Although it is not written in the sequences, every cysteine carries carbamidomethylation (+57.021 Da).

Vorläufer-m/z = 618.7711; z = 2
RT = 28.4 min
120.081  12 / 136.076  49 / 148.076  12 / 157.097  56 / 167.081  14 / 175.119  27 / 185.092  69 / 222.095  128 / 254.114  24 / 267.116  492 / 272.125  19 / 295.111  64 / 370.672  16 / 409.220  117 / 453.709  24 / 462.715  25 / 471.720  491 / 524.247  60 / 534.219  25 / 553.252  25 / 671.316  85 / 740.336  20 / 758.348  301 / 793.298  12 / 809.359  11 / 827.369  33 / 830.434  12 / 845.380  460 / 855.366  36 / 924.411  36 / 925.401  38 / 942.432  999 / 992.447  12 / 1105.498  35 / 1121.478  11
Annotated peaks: 175.119 = y1, 409.220 = y3, 524.247 = y4, 671.316 = y5, 758.348 = y6, 845.380 = y7, 942.432 = y8, 471.720 = y8²⁺, 1105.498 = y9, 553.252 = y9²⁺, 295.111 = b2, 740.336 = y6-H2O, 370.672 = y6-H2O²⁺, 827.369 = y7-H2O, 925.401 = y8-NH3, 462.715 = y8-H2O²⁺, 267.116 = a2, 157.097 = int PS-CO, 167.081 = int PS-H2O, 185.092 = int PS, 254.114 = int PSS-H2O, 272.125 = int PSS, 534.219 = int PSSFD, 120.081 = imm(F), 136.076 = imm(Y)
Interpretation: MYPSSFDYAR - 99%
Formula: C56H77N13O17S | Precursor mass error: -0.4 ppm | Intensity explained: 92% | Neutral mass: 1235.528 Da

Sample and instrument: The material is from Ferrimicrobium acidiphilum DSM 19497. Sample details: strain: DSM 19497; material: cells. Digestion of the proteins employed trypsin. Measured on Orbitrap Fusion (HCD).